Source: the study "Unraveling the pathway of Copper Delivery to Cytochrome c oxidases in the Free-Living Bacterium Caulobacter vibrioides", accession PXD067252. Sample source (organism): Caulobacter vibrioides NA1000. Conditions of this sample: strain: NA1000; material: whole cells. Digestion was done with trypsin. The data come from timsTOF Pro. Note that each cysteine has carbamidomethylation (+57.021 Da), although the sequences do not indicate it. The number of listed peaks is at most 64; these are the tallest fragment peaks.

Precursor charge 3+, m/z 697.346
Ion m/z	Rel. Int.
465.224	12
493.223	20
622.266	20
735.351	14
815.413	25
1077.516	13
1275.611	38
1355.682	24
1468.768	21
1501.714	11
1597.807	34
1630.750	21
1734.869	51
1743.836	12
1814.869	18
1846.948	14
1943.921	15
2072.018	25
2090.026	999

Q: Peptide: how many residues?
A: A total of 18 residues.

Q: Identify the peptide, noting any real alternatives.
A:
1) [Gln->pyro-Glu]-QMLHEIGREPTPEELAEK [99%]

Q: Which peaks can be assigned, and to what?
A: b4+ at 493.223, b5+ at 622.266, b6+ at 735.351, y7+ at 815.413, b9+ at 1077.516, b11+ at 1275.611, y12+ at 1355.682, y13+ at 1468.768, b13+ at 1501.714, y14+ at 1597.807, b14+ at 1630.750, y15+ at 1734.869, b15+ at 1743.836, b16+ at 1814.869, b17+ at 1943.921, precursor+ at 2090.026

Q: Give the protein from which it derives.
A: RNA polymerase sigma factor RpoD (rpoD, P52324), residues 508 to 525.

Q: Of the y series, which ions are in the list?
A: y7, y12, y13, y14 and y15.

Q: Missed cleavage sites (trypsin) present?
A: Count: 1. Location: after R8.

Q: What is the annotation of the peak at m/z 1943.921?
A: At m/z 1943.921 the ion is b17+, which denotes the first 17 residues (QMLHEIGREPTPEELAE), charge 1+.